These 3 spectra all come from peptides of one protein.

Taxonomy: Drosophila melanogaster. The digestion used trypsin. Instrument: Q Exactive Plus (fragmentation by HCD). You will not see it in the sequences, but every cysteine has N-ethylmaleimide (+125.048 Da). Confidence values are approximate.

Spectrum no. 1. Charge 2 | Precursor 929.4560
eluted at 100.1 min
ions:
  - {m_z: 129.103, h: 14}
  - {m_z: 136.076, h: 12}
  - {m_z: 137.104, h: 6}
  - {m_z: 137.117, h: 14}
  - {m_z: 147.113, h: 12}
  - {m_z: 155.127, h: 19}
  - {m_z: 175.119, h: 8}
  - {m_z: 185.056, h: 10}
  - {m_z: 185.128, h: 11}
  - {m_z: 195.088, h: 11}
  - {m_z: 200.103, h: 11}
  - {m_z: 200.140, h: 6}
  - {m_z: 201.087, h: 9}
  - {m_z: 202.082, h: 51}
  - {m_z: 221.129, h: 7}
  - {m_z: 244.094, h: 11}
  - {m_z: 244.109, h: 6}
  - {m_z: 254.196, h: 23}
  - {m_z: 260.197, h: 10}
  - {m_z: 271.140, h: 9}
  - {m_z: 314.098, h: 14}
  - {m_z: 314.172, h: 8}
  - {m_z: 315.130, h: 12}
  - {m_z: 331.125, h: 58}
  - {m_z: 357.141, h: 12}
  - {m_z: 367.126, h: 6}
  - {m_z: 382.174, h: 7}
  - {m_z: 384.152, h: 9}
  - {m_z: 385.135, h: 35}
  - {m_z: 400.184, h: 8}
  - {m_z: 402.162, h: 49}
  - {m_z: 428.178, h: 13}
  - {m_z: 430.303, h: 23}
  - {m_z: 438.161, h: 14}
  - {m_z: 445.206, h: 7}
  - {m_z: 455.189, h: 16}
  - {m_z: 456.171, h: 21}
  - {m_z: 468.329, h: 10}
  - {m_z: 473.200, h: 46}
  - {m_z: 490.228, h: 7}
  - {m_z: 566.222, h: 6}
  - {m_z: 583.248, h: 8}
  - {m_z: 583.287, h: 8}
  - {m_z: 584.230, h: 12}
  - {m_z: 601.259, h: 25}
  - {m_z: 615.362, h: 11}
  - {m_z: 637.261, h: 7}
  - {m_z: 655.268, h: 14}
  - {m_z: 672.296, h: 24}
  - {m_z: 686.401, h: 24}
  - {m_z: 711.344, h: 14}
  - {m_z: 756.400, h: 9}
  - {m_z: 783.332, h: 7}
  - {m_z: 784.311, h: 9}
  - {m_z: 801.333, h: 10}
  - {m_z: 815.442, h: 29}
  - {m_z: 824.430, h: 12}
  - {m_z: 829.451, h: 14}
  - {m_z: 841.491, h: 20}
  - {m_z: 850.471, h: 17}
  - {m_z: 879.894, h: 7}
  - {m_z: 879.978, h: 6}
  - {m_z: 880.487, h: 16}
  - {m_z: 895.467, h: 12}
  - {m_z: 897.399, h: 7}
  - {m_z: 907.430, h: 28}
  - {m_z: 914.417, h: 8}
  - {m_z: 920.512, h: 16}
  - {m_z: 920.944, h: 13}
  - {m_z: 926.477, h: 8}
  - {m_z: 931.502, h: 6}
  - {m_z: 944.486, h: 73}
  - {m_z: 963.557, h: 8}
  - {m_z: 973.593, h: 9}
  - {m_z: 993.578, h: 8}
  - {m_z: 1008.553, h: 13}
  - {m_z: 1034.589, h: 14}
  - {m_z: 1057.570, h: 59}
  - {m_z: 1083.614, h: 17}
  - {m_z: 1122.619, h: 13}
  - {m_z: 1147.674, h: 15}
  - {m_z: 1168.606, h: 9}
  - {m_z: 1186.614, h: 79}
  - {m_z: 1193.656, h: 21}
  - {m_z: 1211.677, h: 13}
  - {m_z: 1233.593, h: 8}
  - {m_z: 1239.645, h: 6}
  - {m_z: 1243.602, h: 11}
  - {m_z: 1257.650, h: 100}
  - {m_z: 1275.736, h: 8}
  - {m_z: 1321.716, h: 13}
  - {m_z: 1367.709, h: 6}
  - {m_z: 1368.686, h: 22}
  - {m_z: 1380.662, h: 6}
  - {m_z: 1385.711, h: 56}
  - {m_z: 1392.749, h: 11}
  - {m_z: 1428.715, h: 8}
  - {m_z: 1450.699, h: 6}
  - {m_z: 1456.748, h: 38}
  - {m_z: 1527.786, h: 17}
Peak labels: 155.127: y1, 254.196: y2, 468.329: y4, 615.362: y5, 686.401: y6, 815.442: y7, 944.486: y8, 1057.570: y9, 1186.614: y10, 1257.650: y11, 1385.711: y12, 1456.748: y13, 1527.786: y14, 202.082: b2, 331.125: b3, 402.162: b4, 473.200: b5, 601.259: b6, 672.296: b7, 801.333: b8, 914.417: b9, 137.117: y1-H2O, 880.487: y8-CH4SO, 926.477: y8-H2O, 993.578: y9-CH4SO, 1122.619: y10-CH4SO, 1168.606: y10-H2O, 1193.656: y11-CH4SO, 1239.645: y11-H2O, 1321.716: y12-CH4SO, 1367.709: y12-H2O, 1368.686: y12-NH3, 1392.749: y13-CH4SO, 185.056: b2-NH3, 314.098: b3-NH3, 384.152: b4-H2O, 385.135: b4-NH3, 455.189: b5-H2O, 456.171: b5-NH3, 583.248: b6-H2O, 584.230: b6-NH3, 655.268: b7-NH3, 783.332: b8-H2O, 784.311: b8-NH3, 897.399: b9-NH3, 445.206: a5, 920.944: parent-NH3²⁺, 200.103: internal AQ, 201.087: internal EA, 244.094: internal NE, 271.140: internal AAQ, 314.172: internal AEI, 315.130: internal NEA, 400.184: internal EAAQ
Top hit: SNEAAQAEIEEAM[Oxidation]TIVK[Label:13C(6)15N(2)] [confident]

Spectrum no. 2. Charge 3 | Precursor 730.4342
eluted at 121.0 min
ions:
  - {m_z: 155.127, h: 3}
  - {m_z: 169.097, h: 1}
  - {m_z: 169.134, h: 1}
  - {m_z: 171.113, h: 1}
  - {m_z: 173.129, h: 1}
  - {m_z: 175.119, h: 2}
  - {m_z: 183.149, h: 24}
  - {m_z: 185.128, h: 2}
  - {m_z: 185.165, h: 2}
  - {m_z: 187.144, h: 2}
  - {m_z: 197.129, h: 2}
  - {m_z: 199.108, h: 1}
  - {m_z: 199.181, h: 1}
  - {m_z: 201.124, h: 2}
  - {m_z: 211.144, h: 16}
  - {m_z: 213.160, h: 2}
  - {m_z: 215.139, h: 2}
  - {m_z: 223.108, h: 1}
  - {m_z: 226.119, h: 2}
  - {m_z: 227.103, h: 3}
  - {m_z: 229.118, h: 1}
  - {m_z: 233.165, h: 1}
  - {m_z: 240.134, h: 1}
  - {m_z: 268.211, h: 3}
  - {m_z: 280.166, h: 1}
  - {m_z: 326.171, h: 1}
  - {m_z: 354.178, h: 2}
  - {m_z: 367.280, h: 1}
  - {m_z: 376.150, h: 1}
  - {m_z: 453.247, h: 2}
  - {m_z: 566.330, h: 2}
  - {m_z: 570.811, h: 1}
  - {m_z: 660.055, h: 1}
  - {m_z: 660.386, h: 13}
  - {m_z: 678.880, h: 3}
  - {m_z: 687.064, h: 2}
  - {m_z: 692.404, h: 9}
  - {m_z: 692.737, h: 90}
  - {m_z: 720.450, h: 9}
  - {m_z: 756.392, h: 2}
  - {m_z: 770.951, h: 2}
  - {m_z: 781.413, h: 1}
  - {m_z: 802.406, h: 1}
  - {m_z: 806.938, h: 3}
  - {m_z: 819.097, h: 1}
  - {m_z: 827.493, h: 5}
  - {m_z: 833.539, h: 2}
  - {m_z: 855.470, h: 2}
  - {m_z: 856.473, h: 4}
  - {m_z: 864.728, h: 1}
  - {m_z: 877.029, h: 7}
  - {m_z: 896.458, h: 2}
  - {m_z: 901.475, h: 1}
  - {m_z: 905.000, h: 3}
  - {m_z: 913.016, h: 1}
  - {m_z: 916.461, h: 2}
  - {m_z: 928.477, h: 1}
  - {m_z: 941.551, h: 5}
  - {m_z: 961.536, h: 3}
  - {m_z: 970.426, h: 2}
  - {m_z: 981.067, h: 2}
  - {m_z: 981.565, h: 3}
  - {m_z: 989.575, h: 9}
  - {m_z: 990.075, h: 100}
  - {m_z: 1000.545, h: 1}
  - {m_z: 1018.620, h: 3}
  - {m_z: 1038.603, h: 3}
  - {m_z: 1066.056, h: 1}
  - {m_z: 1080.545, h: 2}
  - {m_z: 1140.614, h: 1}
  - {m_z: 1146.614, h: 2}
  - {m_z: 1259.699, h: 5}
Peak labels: 155.127: y1, 268.211: y2, 367.280: y3, 720.450: y6, 833.539: y7, 1018.620: y9, 770.951: y13²⁺, 827.493: y14²⁺, 877.029: y15²⁺, 941.551: y16²⁺, 990.075: y17²⁺, 660.386: y17³⁺, 1038.603: y18²⁺, 692.737: y18³⁺, 211.144: b2, 678.880: b12²⁺, 961.536: b17²⁺, 981.067: y17-H2O²⁺, 981.565: y17-NH3²⁺, 183.149: a2, 185.165: internal VI-CO, 199.108: internal PE-CO, 201.124: internal EV-CO, 213.160: internal VI, 226.119: internal PQ, 227.103: internal PE, 229.118: internal EV, 326.171: internal PEV, 354.178: internal PQQ, 453.247: internal PQQV, 566.330: internal PQQVI
Top hit: LPPEVINR[Label:13C(6)15N(4)]IEGQLPQQVIK[Label:13C(6)15N(2)] [confident]

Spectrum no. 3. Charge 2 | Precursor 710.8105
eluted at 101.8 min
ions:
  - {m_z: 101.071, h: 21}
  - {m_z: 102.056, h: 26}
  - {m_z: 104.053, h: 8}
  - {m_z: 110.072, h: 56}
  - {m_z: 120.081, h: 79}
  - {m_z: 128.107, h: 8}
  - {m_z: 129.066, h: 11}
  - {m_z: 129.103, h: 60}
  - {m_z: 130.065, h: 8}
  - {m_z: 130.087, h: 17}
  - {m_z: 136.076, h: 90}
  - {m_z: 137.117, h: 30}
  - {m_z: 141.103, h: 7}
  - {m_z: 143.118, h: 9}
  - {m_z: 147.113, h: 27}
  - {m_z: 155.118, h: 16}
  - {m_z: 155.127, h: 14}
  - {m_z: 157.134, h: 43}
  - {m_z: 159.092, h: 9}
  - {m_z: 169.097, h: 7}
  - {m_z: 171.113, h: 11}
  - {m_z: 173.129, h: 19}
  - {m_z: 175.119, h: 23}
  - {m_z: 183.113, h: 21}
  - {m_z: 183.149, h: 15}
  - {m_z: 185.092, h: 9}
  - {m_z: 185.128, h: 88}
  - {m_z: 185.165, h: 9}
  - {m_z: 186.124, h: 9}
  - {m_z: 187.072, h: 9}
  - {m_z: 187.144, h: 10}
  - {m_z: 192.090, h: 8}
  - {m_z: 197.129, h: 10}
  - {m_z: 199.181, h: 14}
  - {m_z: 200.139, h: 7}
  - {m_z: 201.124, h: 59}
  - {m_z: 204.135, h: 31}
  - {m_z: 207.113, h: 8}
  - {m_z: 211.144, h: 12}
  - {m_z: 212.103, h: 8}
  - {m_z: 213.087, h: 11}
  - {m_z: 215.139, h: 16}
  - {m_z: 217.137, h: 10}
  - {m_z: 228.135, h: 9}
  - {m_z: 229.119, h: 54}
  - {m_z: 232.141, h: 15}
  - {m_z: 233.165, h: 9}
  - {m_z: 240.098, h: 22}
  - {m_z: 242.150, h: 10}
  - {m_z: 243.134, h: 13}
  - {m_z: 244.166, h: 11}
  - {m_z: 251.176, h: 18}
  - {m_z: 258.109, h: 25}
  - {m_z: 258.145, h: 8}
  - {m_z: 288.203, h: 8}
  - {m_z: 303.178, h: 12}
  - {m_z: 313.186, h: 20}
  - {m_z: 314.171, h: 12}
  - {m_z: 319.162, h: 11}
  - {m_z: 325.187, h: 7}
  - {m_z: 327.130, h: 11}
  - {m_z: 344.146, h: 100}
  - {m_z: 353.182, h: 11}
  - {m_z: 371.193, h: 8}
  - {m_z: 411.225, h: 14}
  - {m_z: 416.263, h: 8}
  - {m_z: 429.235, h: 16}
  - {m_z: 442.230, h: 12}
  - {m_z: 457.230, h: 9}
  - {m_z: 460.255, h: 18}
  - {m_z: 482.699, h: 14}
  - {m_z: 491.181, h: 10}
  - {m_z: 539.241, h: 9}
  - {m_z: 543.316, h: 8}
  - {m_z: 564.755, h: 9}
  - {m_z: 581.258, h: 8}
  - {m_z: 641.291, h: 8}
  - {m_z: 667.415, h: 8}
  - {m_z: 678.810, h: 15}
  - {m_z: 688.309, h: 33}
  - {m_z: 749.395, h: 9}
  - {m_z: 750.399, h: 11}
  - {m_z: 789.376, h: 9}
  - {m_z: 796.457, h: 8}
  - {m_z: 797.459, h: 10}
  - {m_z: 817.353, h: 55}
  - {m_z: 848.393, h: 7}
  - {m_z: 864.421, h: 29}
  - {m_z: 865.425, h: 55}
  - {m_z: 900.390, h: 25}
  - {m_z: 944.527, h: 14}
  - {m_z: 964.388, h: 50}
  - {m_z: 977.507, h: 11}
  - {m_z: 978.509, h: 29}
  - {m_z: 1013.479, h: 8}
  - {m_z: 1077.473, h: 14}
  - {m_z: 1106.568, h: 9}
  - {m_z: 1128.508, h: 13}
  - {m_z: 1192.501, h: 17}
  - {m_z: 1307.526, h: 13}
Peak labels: 185.128: y1, 313.186: y2, 460.255: y3, 688.309: y4, 817.353: y5, 964.388: y6, 482.699: y6²⁺, 1077.473: y7, 539.241: y7²⁺, 1192.501: y8, 1307.526: y9, 229.119: b2, 344.146: b3, 457.230: b4, 900.390: y6-CH4SO, 1013.479: y7-CH4SO, 1128.508: y8-CH4SO, 201.124: a2, 429.235: a4, 678.810: parent-CH4SO²⁺, 491.181: internal DDLM[Oxidation], 101.071: imm(Q), 102.056: imm(E), 104.053: imm(M), 120.081: imm(F)
Top hit: LDDLM[Oxidation]ECFQR[Label:13C(6)15N(4)] [confident]

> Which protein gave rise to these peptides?
Splicing factor SRp54 (Srp54, O61646).

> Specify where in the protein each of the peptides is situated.
LPPEVINRIEGQLPQQVIK (115-133), LDDLMECFQR (177-186), SNEAAQAEIEEAMTIVK (246-262).

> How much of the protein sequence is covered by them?
9%, that is 46 of 513 residues.